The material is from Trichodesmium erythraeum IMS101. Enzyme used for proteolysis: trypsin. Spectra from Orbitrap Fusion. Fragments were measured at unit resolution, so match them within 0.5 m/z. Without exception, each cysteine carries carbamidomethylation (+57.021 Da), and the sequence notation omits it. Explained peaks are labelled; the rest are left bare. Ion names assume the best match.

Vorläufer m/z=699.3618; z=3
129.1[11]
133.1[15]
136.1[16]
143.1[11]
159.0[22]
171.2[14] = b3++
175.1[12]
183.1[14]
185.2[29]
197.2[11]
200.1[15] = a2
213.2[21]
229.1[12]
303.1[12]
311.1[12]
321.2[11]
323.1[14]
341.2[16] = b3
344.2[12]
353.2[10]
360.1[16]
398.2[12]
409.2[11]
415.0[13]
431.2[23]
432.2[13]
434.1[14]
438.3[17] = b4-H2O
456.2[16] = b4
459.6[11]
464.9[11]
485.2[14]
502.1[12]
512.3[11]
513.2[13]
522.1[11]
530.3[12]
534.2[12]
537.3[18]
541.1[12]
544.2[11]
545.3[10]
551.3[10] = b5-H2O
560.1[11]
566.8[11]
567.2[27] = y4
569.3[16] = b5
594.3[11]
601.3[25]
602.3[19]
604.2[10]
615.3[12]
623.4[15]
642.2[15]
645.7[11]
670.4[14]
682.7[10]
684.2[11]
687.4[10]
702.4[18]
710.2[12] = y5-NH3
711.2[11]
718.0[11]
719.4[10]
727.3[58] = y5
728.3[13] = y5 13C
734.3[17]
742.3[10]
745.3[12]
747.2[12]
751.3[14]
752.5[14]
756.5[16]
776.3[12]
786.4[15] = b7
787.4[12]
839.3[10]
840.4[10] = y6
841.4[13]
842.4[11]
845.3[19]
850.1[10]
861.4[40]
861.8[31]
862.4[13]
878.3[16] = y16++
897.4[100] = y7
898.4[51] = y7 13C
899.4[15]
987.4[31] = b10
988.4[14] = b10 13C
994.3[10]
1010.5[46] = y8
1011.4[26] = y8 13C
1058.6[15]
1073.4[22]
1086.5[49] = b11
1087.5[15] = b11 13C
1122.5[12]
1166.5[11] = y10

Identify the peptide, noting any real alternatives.
KVLDLGCGSGVLGLCCLFK
Certainty: very high